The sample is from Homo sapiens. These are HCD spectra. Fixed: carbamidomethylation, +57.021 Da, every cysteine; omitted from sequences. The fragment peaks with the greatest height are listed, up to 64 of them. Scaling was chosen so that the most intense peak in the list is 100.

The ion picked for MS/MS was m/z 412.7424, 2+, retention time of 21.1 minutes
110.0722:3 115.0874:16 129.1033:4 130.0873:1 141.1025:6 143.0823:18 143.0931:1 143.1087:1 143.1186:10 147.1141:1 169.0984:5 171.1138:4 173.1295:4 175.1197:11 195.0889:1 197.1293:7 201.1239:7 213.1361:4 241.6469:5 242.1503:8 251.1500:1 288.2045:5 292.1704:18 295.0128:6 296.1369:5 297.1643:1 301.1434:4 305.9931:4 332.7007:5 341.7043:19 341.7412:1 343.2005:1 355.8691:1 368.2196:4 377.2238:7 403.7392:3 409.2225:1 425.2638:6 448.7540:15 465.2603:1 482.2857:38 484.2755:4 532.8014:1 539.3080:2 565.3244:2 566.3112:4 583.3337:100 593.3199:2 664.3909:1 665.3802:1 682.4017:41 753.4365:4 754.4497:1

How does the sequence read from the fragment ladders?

For the precursor at m/z 412.7424 in charge state 2+, the neutral mass is 823.470 Da.

Start at 19.018 (water plus a proton) and follow the y series from the C-terminus:
y1 175.1197: +156.1019 = R
y2 288.2045: +113.0848 = L/I
y3 425.2638: +137.0593 = H
y4 482.2857: +57.0219 = G
y5 583.3337: +101.0480 = T
y6 682.4017: +99.0680 = V
y7 753.4365: +71.0348 = A
Subtract the last y ion from the whole peptide (MH+): 71.04 = A

b series, N-terminal end first, starting from the mass of a proton (1.007):
b2 143.0823: +142.0750 = maybe A + A
b3 242.1503: +99.0680 = V
b4 343.2005: +101.0502 = T

The assignment is AAVTGHIR, and calculation gives its mass as 823.466 Da. The steps do not tell L from I, so the letters chosen there are not shown by the ladders.

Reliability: 0.99
Interpreted peaks: 110.07 [imm. H], 115.09 [a2], 143.08 [b2], 143.12 [internal AV-CO], 171.11 [internal AV], 173.13 [internal VT-CO], 175.12 [y1], 195.09 [internal GH], 201.12 [internal VT], 241.65 [y4^2], 242.15 [b3], 251.15 [internal HI], 288.20 [y2], 292.17 [y5^2], 296.14 [internal TGH], 332.70 [y6-H2O^2], 341.70 [y6^2], 343.20 [b4], 368.22 [y7-H2O^2], 377.22 [y7^2], 403.74 [p-H2O^2], 409.22 [internal TGHI], 425.26 [y3], 465.26 [y4-NH3], 482.29 [y4], 565.32 [y5-H2O], 566.31 [y5-NH3], 583.33 [y5], 664.39 [y6-H2O], 665.38 [y6-NH3], 682.40 [y6], 753.44 [y7]